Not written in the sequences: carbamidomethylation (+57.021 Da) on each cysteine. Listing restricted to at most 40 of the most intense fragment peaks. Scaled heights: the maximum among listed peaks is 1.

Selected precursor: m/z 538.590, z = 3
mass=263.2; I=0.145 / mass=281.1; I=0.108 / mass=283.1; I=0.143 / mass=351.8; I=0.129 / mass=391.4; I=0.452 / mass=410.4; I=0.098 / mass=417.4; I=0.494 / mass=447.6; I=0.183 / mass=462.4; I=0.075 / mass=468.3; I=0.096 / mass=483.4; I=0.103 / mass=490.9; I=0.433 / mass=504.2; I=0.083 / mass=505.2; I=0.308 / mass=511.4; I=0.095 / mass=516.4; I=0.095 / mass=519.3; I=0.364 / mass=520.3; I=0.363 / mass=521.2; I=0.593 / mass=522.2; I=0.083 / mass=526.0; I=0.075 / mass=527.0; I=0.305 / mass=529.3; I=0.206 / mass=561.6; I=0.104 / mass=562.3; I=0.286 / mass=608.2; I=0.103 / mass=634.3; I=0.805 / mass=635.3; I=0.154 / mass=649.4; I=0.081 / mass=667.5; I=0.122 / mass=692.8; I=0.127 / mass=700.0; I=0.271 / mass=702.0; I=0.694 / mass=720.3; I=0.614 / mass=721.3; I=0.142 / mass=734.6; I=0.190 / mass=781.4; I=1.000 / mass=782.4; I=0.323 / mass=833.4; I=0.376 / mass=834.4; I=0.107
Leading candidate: MDMAISALFDGDLSK (prob. 99%)
Intensity explained: 63% | Residues whose order the peaks leave open: M1-I5, D12-S14
Peak assignments:
y4 462.4
y5 +G 519.3
y6 +D 634.3
y7 +F 781.4
y7^2 391.4
y8^2 +L 447.6
y9^2 +A 483.4
y10^2 +S 527.0
b5 562.3
b6 +S 649.4
b7 +A 720.3
b8 +L 833.4
b8^2 417.4
b9^2 +F 490.9
b14^2 734.6
b7-H2O^2 351.8
y6 isotope 635.3
b7 isotope 721.3
y7 isotope 782.4
b8 isotope 834.4

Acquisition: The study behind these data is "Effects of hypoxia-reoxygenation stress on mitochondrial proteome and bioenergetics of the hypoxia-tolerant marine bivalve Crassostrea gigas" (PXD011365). Biological source: Magallana gigas. Sample conditions: material: gill mitochondria; extract: phosphoprotein-enriched mitochondrial proteins. For digestion, trypsin was used. The fragment scans are low resolution (about ±0.5 m/z).